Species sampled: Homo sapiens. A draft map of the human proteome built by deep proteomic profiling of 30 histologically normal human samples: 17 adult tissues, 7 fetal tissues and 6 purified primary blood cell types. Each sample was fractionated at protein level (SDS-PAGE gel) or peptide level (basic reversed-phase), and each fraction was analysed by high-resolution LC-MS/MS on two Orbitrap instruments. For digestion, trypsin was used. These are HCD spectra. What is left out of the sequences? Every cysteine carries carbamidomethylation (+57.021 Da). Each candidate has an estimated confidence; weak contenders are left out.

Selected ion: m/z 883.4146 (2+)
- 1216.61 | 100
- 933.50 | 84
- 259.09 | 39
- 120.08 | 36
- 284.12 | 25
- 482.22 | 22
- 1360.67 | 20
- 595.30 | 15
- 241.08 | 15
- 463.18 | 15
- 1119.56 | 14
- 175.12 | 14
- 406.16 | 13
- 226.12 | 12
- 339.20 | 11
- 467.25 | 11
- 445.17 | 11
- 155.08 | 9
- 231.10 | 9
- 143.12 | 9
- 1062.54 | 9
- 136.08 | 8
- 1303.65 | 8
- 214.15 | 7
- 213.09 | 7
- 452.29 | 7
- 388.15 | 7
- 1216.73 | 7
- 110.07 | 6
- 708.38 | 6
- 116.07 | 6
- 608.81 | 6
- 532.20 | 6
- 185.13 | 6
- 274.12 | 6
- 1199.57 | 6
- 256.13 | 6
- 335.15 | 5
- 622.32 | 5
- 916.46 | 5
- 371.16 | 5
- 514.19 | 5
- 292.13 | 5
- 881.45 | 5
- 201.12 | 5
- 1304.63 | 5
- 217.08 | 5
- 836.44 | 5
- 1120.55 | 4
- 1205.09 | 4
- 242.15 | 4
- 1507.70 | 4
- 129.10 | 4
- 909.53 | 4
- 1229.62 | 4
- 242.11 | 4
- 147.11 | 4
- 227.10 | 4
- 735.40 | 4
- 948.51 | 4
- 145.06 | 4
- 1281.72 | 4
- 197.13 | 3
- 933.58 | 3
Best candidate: (+42.01)-TDFGSPGEPQIIFCR
Chance of being right: 0.99
Modifications: acetylation on the N-terminus | Precursor mass error: +0.3 ppm | Share of listed intensity explained: 82% | From protein: Receptor-type tyrosine-protein phosphatase C (PTPRC, P08575) | Location: 387-401 | Neutral mass: 1764.815 Da | Order not shown by the fragments: T1-D2, P9-Q10
What each peak is:
m/z 175.12: y1
m/z 335.15: y2
m/z 482.22: y3
m/z 595.30: y4
m/z 708.38: y5
m/z 933.50: y7
m/z 467.25: y7²⁺
m/z 1062.54: y8
m/z 1119.56: y9
m/z 1216.61: y10
m/z 608.81: y10²⁺
m/z 1303.65: y11
m/z 1360.67: y12
m/z 259.09: b2
m/z 406.16: b3
m/z 463.18: b4
m/z 916.46: y7-NH3
m/z 241.08: b2-H2O
m/z 388.15: b3-H2O
m/z 445.17: b4-H2O
m/z 532.20: b5-H2O
m/z 116.07: a1
m/z 231.10: a2
m/z 145.06: internal-GS
m/z 155.08: internal-PG
m/z 214.15: internal-QI-CO
m/z 226.12: internal-PQ
m/z 227.10: internal-EP
m/z 242.11: internal-GSP
m/z 242.15: internal-QI
m/z 274.12: internal-FGS-H2O
m/z 284.12: internal-PGE
m/z 292.13: internal-FGS
m/z 339.20: internal-PQI
m/z 371.16: internal-SPGE
m/z 452.29: internal-PQII
m/z 622.32: internal-PGEPQI
m/z 120.08: imm F